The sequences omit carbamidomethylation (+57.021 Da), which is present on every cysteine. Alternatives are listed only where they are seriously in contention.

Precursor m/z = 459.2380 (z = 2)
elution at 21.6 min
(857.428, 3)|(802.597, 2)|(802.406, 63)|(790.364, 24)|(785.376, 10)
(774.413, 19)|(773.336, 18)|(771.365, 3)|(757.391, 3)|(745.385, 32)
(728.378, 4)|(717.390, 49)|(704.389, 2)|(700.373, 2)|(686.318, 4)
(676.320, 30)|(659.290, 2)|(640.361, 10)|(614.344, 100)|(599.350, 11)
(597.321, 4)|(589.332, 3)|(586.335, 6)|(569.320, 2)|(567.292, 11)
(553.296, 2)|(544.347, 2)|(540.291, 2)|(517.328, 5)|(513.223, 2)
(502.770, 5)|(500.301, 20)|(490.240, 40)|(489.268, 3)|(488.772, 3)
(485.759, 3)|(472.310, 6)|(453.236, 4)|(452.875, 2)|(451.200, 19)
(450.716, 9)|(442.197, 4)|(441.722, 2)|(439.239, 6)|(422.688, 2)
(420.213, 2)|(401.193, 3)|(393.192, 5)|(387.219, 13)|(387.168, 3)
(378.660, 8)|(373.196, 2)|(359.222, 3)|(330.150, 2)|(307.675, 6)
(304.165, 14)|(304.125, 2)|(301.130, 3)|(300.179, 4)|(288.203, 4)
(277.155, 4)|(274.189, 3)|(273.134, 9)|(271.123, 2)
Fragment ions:
387.22	b3
500.30	b4
614.34	b5
307.68	b5^2
745.39	b6
373.20	b6^2
802.41	b7
271.12	b2-NH3
597.32	b5-NH3
785.38	b7-NH3
393.19	b7-NH3^2
359.22	a3
472.31	a4
717.39	a6
774.41	a7
Best candidate: RMVINMGP
Probability correct: 0.90
Formula: C38H68N12O10S2
Precursor error: -0.9 ppm
Explained intensity: 51%
Bonds covered: 5 of 7
Protein match: NADH-quinone oxidoreductase subunit D (nuoD, Q1D8S7)
Organism: Myxococcus xanthus
Neutral mass: 916.461 Da
Residues whose order the peaks leave open: R1-V3

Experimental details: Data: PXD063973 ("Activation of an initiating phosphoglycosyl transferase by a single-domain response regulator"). The analysed material came from Myxococcus xanthus DK 1622. Experimental condition: strain: DK1622 background; material: cells. Proteolysis: trypsin. Fragment spectra were generated by HCD and measured on Orbitrap Exploris 480.